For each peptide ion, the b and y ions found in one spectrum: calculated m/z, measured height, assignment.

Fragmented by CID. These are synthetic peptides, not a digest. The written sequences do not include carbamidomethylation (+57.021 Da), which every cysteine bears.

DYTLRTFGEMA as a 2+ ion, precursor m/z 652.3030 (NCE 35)
221.095 9 y2
279.098 2 b2
325.169 1 b5++
350.138 2 y3
380.145 4 b3
406.192 1 y7++
407.159 7 y4
449.227 3 b7++
493.229 5 b4
513.258 7 y9++
542.259 15 b9++
554.228 6 y5
594.790 33 y10++
607.779 100 b10++
655.276 1 y6
750.378 9 b6
811.377 8 y7
897.446 17 b7
924.461 6 y8
954.468 6 b8
1025.508 7 y9
1083.510 35 b9
1188.572 1 y10
1214.551 1 b10

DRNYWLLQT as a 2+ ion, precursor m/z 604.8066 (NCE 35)
248.124 11 y2
272.135 1 b2
275.124 1 b4++
361.208 9 y3
368.164 1 b5++
386.178 1 b3
424.706 3 b6++
474.292 11 y4
481.248 35 b7++
545.277 100 b8++
547.293 1 y8++
549.242 7 b4
660.372 5 y5
735.321 24 b5
823.435 1 y6
848.405 43 b6
937.478 1 y7
961.489 55 b7
1089.548 5 b8
1093.579 1 y8

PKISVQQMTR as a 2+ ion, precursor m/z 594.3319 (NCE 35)
175.119 2 y1
226.155 30 b2
263.173 1 b5++
276.167 3 y2
327.203 1 b6++
332.166 1 y5++
339.239 30 b3
381.700 1 y6++
391.232 1 b7++
407.207 6 y3
425.216 1 y7++
426.271 6 b4
481.758 3 y8++
507.276 6 b9++
525.340 16 b5
535.266 14 y4
545.805 39 y9++
653.398 6 b6
663.324 34 y5
762.393 17 y6
781.457 5 b7
849.425 96 y7
912.497 4 b8
962.509 100 y8
1013.545 5 b9
1090.604 2 y9

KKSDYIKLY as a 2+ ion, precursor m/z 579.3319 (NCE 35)
182.081 7 y1
257.197 4 b2
295.165 18 y2
344.229 2 b3
368.205 1 b6++
407.721 1 y6++
423.260 15 y3
432.253 13 b7++
451.237 1 y7++
459.256 11 b4
488.795 100 b8++
515.284 20 y8++
536.344 4 y4
622.320 3 b5
699.408 10 y5
735.404 19 b6
814.435 2 y6
863.499 29 b7
901.467 14 y7
976.583 6 b8
1029.562 11 y8

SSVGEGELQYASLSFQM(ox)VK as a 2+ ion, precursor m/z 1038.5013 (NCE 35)
331.161 1 b4
393.217 8 y3
460.204 3 b5
513.768 1 y9++
517.225 2 b6
521.275 11 y4
595.300 1 y10++
646.268 6 b7
659.329 1 y11++
668.344 27 y5
715.871 1 y12++
755.376 100 y6
759.352 10 b8
868.460 27 y7
873.424 3 y15++
887.411 17 b9
901.935 36 y16++
951.469 24 y17++
955.492 75 y8
1026.529 55 y9
1050.474 7 b10
1121.511 22 b11
1189.592 64 y10
1208.543 10 b12
1317.651 32 y11
1321.627 25 b13
1408.659 10 b14
1430.735 26 y12
1555.728 2 b15
1559.777 2 y13
1616.799 11 y14
1683.786 4 b16
1745.841 1 y15
1802.863 1 y16
1830.821 2 b17
1901.931 1 y17
1929.890 3 b18

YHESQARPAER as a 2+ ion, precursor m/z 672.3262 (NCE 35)
301.130 63 b2
304.162 11 y2
414.228 15 y7++
430.172 85 b3
457.744 56 y8++
472.251 69 y4
517.204 52 b4
522.265 17 y9++
645.263 24 b5
872.401 100 b7
914.480 87 y8
1043.523 21 y9
1169.533 78 b10

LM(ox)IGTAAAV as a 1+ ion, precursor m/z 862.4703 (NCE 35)
261.127 1 b2
331.198 1 y4
374.211 1 b3
431.232 2 b4
432.245 1 y5
489.267 5 y6
532.280 6 b5
602.351 26 y7
603.317 24 b6
674.354 48 b7
745.391 100 b8
749.386 1 y8

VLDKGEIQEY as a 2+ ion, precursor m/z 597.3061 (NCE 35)
182.081 17 y1
213.160 11 b2
257.155 1 b5++
311.124 19 y2
328.187 4 b3
378.219 1 b7++
433.716 2 y7++
439.182 30 y3
442.248 12 b8++
456.282 8 b4
491.230 1 y8++
506.769 99 b9++
513.303 2 b5
547.772 6 y9++
552.266 21 y4
642.346 40 b6
681.309 2 y5
738.330 5 y6
755.430 74 b7
866.425 12 y7
883.488 100 b8
981.452 43 y8
1012.531 43 b9
1094.536 3 y9

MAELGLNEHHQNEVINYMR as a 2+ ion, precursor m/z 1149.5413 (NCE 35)
332.127 1 b3
445.212 1 b4
469.223 10 y3
498.234 1 b9++
502.233 3 b5
583.266 33 y4
615.317 4 b6
652.314 5 y10++
696.350 29 y5
729.360 5 b7
785.365 4 y12++
795.418 30 y6
801.870 3 b14++
858.403 12 b8
858.412 12 b15++
924.461 18 y7
995.461 39 b9
996.965 39 b17++
1038.504 41 y8
1048.503 3 y17++
1084.021 3 y18++
1132.520 100 b10
1166.562 39 y9
1260.579 18 b11
1303.621 82 y10
1374.622 7 b12
1440.680 45 y11
1503.665 14 b13
1569.723 14 y12
1602.733 15 b14
1683.766 11 y13
1715.817 12 b15
1796.850 2 y14
1829.860 4 b16
1853.871 3 y15
1966.955 1 y16
1992.923 2 b17

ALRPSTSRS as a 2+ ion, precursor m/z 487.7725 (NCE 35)
185.128 10 b2
262.151 2 y2
263.161 1 b5++
269.135 1 y5++
317.661 5 y6++
341.230 43 b3
349.183 4 y3
357.201 3 b7++
395.712 9 y7++
435.251 74 b8++
438.282 5 b4
450.231 4 y4
452.254 15 y8++
525.314 4 b5
537.263 3 y5
626.362 16 b6
634.315 100 y6
713.394 11 b7
790.417 1 y7
869.495 2 b8
903.501 1 y8

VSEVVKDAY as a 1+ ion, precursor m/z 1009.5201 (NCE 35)
316.150 4 b3
415.219 19 b4
496.240 40 y4
514.287 19 b5
595.309 17 y5
642.382 9 b6
694.377 7 y6
757.409 49 b7
823.420 4 y7
828.446 100 b8
910.452 3 y8

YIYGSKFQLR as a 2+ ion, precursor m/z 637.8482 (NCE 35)
277.155 73 b2
288.203 16 y2
416.262 30 y3
418.243 47 y7++
430.221 2 b7++
440.218 9 b3
494.250 3 b8++
497.239 8 b4
556.317 33 y9++
563.330 100 y4
584.271 13 b5
691.425 26 y5
712.366 10 b6
778.457 24 y6
835.478 63 y7
859.435 4 b7
987.493 2 b8
998.542 35 y8
1100.578 1 b9
1111.626 1 y9